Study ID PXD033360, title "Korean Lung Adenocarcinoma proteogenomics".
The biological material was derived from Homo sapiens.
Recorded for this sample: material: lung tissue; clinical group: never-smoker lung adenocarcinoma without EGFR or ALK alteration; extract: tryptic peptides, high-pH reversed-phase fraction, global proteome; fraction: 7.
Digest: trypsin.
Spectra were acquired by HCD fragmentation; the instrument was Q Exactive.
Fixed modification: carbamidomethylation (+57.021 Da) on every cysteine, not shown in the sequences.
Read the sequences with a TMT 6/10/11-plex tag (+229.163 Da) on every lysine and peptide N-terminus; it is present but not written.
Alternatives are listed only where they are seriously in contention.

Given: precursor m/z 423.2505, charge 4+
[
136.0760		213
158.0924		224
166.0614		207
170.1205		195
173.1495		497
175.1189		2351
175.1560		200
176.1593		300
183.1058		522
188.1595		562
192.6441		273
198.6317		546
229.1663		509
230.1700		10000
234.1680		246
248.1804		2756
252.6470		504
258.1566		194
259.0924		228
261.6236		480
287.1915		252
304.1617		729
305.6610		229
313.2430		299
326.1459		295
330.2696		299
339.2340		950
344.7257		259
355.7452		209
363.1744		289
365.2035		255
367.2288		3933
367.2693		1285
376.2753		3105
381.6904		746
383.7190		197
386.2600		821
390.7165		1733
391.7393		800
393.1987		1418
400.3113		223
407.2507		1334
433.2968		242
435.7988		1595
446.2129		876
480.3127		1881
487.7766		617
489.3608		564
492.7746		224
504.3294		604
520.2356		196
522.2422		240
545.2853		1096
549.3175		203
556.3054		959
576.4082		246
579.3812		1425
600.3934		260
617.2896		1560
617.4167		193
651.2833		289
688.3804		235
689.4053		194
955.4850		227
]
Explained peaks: 175.1189 (y1) | 304.1617 (y2) | 520.2356 (y4) | 617.2896 (y5) | 487.7766 (y6²⁺) | 556.3054 (y7²⁺) | 367.2288 (b1) | 480.3127 (b2) | 579.3812 (b3) | 158.0924 (y1-NH3) | 339.2340 (a1) | 230.1700 (intact tag)
What it could be:
1. HLVHKPSEER 0.99
Modifications: only the fixed ones | Formula: C69[13C]8H126N20[15N]2O20 | Monoisotopic mass: 1688.9728 Da | Matched intensity: 45% | Backbone bonds with an ion: 8 of 9 | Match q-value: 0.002 | Organism: Homo sapiens | Neutral mass: 1688.973 Da